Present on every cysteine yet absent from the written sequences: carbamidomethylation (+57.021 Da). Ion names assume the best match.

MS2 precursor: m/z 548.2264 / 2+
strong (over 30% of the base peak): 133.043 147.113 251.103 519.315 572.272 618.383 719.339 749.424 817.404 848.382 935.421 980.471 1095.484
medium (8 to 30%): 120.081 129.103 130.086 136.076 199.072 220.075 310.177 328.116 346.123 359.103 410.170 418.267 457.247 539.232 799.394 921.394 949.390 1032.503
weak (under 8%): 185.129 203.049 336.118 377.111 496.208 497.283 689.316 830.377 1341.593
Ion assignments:
935.421	y_7
848.382	y_6
147.113	y_1
719.339	y_5
133.043	a_1
572.272	y_4
130.086	y_1-NH3
220.075	a_2
136.076	imm. Y
310.177	y_2
129.103	y_1-H2O
457.247	y_3
120.081	imm. F
359.103	b_3-H2O
410.170	internal FDF
377.111	b_3
830.377	y_6-H2O
Candidate: CSEFDFYK
Estimated probability: 99%
Modified residues: only the fixed ones
Calculated monoisotopic mass: 1094.4379 Da
Matched intensity: 46%
Bond coverage: 7 of 7
From protein: Uncharacterized protein LOC113499552 (LOC113499552, A0A7E5W5V6)
Neutral mass: 1094.438 Da
Residues the ladder does not order: none

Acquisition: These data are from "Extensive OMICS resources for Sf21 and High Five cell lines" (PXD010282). The study covers Spodoptera frugiperda and Trichoplusia ni. Proteogenomic resource study building genome assemblies and gene predictions for the insect cell lines Sf21 (Spodoptera frugiperda) and High Five (Trichoplusia ni). Deep proteomes of each cell line were acquired to validate predicted genes; there is no experimental treatment. Sample details: strain: High Five; material: cells; extract: tryptic peptides, high pH reversed-phase prefractionated; method: MaxQuant Andromeda peak list, HCD FTMS. The peptides come from proteins digested with trypsin. Charge deconvolution was applied to those fragments whose charge was readable.